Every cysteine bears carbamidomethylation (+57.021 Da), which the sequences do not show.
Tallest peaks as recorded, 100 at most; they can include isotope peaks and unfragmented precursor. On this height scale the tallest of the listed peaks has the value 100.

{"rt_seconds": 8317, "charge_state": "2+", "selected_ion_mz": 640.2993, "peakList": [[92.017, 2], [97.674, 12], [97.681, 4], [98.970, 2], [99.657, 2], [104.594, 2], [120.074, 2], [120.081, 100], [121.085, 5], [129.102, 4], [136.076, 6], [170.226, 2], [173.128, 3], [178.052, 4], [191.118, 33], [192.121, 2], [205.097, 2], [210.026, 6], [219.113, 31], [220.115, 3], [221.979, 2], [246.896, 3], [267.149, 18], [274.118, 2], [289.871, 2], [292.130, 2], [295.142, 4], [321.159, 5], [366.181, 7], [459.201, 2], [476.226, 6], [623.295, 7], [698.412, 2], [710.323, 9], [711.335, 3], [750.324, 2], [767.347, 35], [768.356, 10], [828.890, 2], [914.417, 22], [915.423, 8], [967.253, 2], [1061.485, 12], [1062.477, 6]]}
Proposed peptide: AFFFGSFFN(-nh3)GR
Confidence: leaning, 70%
Other possibilities: anything else (doubtful, 30%)
Measured neutral mass: 1278.584 Da
Annotation: 120.081 imm. F, 121.085 imm. F 13C, 191.118 a2, 192.121 a2 13C, 205.097 internal FG, 219.113 b2, 220.115 b2 13C, 267.149 internal FF-CO, 274.118 internal FGS-H2O, 292.130 internal FGS, 295.142 internal FF, 366.181 b3, 459.201 y4-NH3, 476.226 y4, 623.295 y5, 710.323 y6, 750.324 y7-NH3, 767.347 y7, 768.356 y7 13C, 914.417 y8, 915.423 y8 13C, 1061.485 y9

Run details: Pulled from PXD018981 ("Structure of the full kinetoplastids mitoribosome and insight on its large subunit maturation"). Species listed for the study: Leishmania tarentolae and Trypanosoma cruzi cruzi. The proteins had been digested by trypsin. Spectra were acquired by HCD fragmentation; the instrument was Q Exactive.